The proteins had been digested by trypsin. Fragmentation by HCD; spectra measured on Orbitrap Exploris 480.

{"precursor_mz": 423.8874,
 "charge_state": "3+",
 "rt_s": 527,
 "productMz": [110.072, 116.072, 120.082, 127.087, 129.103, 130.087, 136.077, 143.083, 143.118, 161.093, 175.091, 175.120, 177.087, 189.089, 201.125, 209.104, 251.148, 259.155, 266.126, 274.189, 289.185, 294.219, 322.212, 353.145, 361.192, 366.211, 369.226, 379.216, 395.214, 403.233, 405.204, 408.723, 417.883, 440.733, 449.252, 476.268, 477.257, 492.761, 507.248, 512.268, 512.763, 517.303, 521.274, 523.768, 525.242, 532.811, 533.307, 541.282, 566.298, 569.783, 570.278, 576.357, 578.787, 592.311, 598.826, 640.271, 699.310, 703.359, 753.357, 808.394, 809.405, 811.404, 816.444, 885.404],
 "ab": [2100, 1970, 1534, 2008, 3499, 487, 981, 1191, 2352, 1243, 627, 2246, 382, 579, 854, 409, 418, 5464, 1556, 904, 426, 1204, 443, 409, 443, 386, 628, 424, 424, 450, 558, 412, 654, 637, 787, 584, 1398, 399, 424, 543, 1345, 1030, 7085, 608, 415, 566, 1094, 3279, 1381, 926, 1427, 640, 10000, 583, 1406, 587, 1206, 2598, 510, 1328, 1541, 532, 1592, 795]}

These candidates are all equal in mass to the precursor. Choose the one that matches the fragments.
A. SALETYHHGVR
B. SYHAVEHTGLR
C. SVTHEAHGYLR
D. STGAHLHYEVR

(D)
Matched b and y fragment ions: 2 for A, 1 for B, 1 for C and 11 for D.

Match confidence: secure
Ion assignments:
* 110.072 = immonium H
* 136.077 = immonium Y
* 161.093 = a2
* 175.120 = y1
* 189.089 = b2
* 266.126 = internal GAH
* 274.189 = y2
* 361.192 = y9+++
* 403.233 = y3
* 408.723 = y6++
* 417.883 = precursor-H2O+++
* 477.257 = y7++
* 512.763 = y8++
* 541.282 = y9++
* 566.298 = y4
* 703.359 = y5
* 816.444 = y6